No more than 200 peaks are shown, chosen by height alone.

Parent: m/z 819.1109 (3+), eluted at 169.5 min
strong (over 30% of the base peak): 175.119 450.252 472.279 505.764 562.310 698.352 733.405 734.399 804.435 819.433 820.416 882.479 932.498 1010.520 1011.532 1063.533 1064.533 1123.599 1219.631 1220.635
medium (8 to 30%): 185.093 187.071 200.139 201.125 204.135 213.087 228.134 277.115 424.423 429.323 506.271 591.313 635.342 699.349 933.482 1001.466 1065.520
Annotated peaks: 175.12 -> y1, 450.25 -> y4, 733.41 -> y7, 804.44 -> y8, 932.50 -> y9, 1063.53 -> y10, 1219.63 -> y12, 185.09 -> b2, 698.35 -> b6, 882.48 -> b8, 1010.52 -> b9, 505.76 -> b9(2+), 1123.60 -> b10, 562.31 -> b10(2+), 1064.53 -> y10+i, 1220.64 -> y12+i
Interpretation: PSRDELIAQLLGVMQAPVSGFAR (almost certain)
Molecular formula: C108H179N31O32S
Matched intensity: 56%
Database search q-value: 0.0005
Source protein: Large ribosomal subunit protein uL10 (rplJ, Q1LI18)
Position in protein: 129-151
Neutral mass: 2454.311 Da
Order not shown by the fragments: P1-S2, R3-L6, I7-A8, G12-V13, P17-S19, G20-A22

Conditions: Sample source (organism): Cupriavidus metallidurans CH34. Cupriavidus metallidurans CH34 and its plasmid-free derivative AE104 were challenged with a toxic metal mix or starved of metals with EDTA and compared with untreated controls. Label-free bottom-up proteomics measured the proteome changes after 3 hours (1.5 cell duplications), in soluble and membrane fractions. Sample details: medium: Tris-buffered mineral salt medium with sodium gluconate. Peptides were generated by digestion with trypsin. MS/MS on Orbitrap Exploris 480, fragmentation by HCD.